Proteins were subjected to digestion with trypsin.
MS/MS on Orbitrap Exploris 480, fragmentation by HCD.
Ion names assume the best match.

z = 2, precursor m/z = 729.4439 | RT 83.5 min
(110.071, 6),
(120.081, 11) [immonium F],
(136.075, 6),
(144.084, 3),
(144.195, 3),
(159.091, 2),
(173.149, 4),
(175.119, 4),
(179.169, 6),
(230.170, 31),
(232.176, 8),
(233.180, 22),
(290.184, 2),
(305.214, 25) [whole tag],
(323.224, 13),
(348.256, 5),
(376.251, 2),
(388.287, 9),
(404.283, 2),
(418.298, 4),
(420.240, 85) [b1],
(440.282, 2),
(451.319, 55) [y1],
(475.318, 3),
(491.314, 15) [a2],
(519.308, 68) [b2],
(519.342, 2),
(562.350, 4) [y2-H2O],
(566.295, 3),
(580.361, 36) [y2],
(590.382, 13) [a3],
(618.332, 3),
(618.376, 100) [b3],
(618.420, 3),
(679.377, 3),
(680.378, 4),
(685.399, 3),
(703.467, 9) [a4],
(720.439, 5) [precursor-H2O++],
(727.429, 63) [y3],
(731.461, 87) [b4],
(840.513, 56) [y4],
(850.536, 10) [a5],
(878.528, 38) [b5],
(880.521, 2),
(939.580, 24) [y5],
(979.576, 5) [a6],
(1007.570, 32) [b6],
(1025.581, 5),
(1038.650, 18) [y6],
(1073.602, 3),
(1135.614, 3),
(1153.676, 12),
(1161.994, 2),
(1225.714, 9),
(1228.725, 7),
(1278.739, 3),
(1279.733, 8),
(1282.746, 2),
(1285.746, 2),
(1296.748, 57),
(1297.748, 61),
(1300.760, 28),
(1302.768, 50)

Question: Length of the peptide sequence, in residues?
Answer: The peptide is 7 residues long.

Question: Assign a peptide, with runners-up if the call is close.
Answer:
* [TMTpro]-DVVLFEK[TMTpro] 99%

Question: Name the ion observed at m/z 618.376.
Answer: The ion b3 gives the peak at m/z 618.376; it corresponds to the first 3 residues (DVV), charge 1+.

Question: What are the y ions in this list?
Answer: y1, y2, y3, y4, y5 and y6.